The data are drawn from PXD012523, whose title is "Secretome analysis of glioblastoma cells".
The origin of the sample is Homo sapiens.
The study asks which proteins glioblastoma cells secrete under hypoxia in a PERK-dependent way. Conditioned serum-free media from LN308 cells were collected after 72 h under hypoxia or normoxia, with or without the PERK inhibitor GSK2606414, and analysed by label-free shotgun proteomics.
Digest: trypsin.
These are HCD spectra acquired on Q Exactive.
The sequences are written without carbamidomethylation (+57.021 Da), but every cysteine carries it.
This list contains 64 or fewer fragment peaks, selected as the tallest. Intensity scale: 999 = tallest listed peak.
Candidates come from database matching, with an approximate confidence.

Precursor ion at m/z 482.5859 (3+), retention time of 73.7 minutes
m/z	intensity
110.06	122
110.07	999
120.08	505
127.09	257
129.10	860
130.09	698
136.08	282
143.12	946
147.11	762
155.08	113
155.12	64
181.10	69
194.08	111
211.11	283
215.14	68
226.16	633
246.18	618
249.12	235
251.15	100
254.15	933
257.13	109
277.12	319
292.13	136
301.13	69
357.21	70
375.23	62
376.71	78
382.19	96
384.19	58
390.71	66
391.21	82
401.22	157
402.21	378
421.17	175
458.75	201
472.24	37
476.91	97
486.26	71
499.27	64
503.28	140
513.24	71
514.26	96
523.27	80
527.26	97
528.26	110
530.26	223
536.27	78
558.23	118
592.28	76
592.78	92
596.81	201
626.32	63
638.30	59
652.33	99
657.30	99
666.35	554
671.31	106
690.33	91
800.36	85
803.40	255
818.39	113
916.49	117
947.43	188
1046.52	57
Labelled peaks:
m/z 147.11: y1 +K
m/z 246.18: y2 +V
m/z 375.23: y3 +E
m/z 503.28: y4 +Q
m/z 666.35: y5 +Y
m/z 803.40: y6 +H
m/z 402.21: y6 2+
m/z 916.49: y7 +L
m/z 458.75: y7 2+
m/z 523.27: y8 2+ +E
m/z 596.81: y9 2+ +F
m/z 254.15: b2 +[Delta:H(2)C(2)]-VQ
m/z 401.22: b3 +F
m/z 530.26: b4 +E
m/z 390.71: b6 2+ +LH
m/z 472.24: b7 2+ +Y
m/z 536.27: b8 2+ +Q
m/z 129.10: y1-H2O
m/z 130.09: y1-NH3
m/z 357.21: y3-H2O
m/z 514.26: y8-H2O 2+
m/z 652.33: y10-NH3 2+
m/z 384.19: b3-NH3
m/z 513.24: b4-NH3
m/z 626.32: b5-NH3
m/z 382.19: b6-NH3 2+
m/z 527.26: b8-H2O 2+
m/z 592.28: b9-NH3 2+
m/z 226.16: a2
m/z 476.91: precursor-NH3 3+
m/z 249.12: int FE-CO
m/z 251.15: int LH
m/z 277.12: int FE
m/z 292.13: int YQ
m/z 301.13: int HY
m/z 421.17: int YQE
m/z 558.23: int HYQE
m/z 110.07: immonium H
m/z 120.08: immonium F
m/z 136.08: immonium Y
m/z 592.78: b9-NH3 2+ 13C
Ranked matches:
- [Delta:H(2)C(2)]-VQFELHYQEVK: 90%
Monoisotopic mass: 1444.7351 Da
Mass error: +0.6 ppm
Protein match: Inter-alpha-trypsin inhibitor heavy chain H2 (ITIH2, P19823)
Location: 177-187
Organism: Homo sapiens
Precursor neutral mass: 1444.736 Da
Order not fixed by the main ion series: V1-Q2